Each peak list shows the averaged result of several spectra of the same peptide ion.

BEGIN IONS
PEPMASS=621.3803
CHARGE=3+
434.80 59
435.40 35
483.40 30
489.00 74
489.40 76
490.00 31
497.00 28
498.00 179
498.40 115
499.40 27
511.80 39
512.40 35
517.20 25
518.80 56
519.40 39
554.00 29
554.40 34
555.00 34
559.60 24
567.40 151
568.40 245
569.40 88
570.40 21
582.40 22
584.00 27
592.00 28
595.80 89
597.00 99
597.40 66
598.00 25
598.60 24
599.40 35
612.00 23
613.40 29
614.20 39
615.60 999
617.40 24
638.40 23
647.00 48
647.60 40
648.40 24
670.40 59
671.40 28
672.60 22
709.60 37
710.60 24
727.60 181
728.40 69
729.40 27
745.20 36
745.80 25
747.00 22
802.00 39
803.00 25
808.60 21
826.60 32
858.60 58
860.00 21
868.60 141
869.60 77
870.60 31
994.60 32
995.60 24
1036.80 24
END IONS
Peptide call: RWLLDALPAVGTPVIIK - 0.99
Mods: none; Elemental formula: C89H148N22O21; Monoisotopic mass: 1861.1189 Da; Explained intensity: 52%; Stretches of unproven order: R1-L7, P8-A9, T12-K17
Labelled peaks: 498.00 y10++, 568.40 b10++, 597.00 b11++, 615.60 precursor-H2O+++, 670.40 y6, 671.40 y6 iso1, 727.60 y7, 728.40 y7 iso1, 826.60 y8, 868.60 b7, 869.60 b7 iso1, 994.60 y10, 995.60 y10 iso1

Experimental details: The sample was obtained from Danio rerio. Fragmentation type: CID. Low-resolution MS/MS; allow 0.5 m/z on fragment masses.